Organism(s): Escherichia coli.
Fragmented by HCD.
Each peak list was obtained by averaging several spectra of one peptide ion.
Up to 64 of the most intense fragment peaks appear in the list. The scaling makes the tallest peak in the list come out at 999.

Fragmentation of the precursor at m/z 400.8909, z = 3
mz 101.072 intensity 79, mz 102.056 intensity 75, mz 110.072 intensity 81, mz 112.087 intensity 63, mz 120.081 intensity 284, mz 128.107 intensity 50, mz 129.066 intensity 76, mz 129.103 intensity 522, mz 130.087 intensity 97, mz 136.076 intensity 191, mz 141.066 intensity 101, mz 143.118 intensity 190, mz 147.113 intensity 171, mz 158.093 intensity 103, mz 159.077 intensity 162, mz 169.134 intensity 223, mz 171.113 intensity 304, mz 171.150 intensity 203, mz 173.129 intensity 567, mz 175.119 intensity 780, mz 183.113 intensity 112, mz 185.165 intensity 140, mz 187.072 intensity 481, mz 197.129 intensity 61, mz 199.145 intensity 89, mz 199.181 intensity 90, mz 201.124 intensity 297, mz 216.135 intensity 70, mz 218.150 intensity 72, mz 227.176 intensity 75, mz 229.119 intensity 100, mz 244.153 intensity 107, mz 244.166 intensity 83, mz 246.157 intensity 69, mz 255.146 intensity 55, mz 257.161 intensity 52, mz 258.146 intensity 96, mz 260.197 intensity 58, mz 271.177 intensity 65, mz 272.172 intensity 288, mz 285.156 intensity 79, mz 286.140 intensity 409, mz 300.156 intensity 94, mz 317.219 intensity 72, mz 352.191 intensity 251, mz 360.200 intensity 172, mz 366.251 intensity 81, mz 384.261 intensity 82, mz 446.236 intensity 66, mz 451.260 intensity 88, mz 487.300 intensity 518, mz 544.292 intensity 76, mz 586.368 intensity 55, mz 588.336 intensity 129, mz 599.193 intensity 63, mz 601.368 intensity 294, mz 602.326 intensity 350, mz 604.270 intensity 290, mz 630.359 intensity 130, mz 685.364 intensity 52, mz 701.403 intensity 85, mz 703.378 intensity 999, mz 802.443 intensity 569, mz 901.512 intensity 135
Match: LGEVVTDSKPR
Probability correct: 0.99
Modified residues: none
Explained intensity: 64%
Bond coverage: 9 of 10
What each peak is:
  102.056 imm E
  112.087 imm R-NH3
  143.118 a2
  158.093 y1-NH3
  159.077 internal GE-CO
  171.113 b2
  171.150 internal VV-CO
  173.129 internal VT-CO
  175.119 y1
  183.113 internal VT-H2O
  187.072 internal GE
  199.145 internal VV
  201.124 internal VT
  216.135 internal SK
  229.119 internal EV
  244.153 y4(2+)
  255.146 y2-NH3
  272.172 y2
  286.140 internal GEV
  300.156 b3
  352.191 y6(2+)
  451.260 y8(2+)
  487.300 y4
  544.292 y10(2+)
  602.326 y5
  685.364 y6-H2O
  703.378 y6
  802.443 y7
  901.512 y8